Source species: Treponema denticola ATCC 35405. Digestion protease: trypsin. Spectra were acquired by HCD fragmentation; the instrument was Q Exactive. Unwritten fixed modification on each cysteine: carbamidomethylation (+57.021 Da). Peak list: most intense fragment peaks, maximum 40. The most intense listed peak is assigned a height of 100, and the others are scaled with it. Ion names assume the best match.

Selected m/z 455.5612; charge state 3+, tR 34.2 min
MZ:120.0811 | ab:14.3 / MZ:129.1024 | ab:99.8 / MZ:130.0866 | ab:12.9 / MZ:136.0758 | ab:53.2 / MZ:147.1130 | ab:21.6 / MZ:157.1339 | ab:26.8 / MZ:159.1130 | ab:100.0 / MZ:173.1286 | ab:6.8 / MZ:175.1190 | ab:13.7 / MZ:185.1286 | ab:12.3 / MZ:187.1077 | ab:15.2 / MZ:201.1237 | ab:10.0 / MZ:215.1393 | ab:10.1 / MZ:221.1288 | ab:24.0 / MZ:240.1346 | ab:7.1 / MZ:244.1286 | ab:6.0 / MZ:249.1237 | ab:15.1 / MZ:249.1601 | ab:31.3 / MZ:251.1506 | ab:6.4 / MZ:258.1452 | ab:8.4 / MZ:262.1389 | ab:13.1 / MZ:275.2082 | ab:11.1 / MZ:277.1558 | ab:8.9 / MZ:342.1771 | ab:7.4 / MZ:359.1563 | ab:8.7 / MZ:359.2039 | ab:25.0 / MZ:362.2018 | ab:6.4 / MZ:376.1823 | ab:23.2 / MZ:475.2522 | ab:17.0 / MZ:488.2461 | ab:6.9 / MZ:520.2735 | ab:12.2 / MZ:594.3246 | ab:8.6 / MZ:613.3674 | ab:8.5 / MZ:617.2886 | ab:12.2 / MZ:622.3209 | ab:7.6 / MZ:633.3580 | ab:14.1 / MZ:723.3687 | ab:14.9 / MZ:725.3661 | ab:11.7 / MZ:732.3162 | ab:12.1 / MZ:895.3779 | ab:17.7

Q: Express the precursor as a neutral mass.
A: The m/z less the proton mass (1.00728), all multiplied by 3, is 1363.662 Da.

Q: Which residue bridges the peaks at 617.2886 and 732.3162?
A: The gap equals 115.0276 and corresponds to aspartate (D), which has a residue mass of 115.0269.

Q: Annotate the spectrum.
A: 136.08 Imm-Y, 175.12 y1+, 215.14 a2+, 342.18 y3-NH3+, 359.20 y3+, 488.25 y4+, 520.27 EVKY internal, 617.29 y5+, 633.36 b5+, 732.32 y6+, 895.38 y7+

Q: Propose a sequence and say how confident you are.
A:
1. IEVKYDEEPSR | near certain, 99%

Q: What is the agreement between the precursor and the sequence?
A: Using the theoretical m/z of 455.5613, one obtains an error of -0.1 ppm.

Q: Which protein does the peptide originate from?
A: Peptidase, M20/M25/M40 family (TDE_0450, Q73QJ3), residues 379 to 389.